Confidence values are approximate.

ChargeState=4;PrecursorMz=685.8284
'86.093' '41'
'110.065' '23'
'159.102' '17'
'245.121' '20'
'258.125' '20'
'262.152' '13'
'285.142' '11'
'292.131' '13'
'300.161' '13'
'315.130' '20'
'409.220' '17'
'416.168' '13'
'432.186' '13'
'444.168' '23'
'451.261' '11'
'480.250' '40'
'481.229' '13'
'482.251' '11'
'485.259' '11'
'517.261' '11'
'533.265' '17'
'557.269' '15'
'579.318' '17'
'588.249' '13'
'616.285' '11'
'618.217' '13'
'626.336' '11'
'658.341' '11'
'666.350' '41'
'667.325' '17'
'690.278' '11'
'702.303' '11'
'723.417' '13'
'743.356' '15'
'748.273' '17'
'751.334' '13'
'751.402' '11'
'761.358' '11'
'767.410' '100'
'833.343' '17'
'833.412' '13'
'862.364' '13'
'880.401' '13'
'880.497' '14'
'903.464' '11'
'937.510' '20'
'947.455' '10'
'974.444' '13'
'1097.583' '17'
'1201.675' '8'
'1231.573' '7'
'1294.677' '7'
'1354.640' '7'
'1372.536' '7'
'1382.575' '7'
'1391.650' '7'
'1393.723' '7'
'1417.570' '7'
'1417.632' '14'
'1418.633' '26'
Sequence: ADQELLMYSHDNIIC(cam)GITSVAFSR (prob. 90%)
Elemental formula: C118H186N32O39S2
Calculated monoisotopic mass: 2739.2996 Da
Observed mass: 2739.284 Da
Order not fixed by the main ion series: A1-Q3, L5-N12, I13-C15, S23-R24
Ions assigned: {"y2-NH3": 245.121, "y2": 262.152, "b3": 315.130, "y3": 409.220, "b4": 444.168, "y4": 480.250, "y5": 579.318, "y6": 666.350, "y7": 767.410, "y8": 880.497, "y9": 937.510, "b22-NH3++": 1231.573, "b12": 1417.632}

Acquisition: Sample from Homo sapiens. Sample conditions: strain: 201B7 induced pluripotent stem cell line (passage 32); material: cell lysate tryptic digest. The peptides result from digestion with trypsin. The instrument was TripleTOF 5600.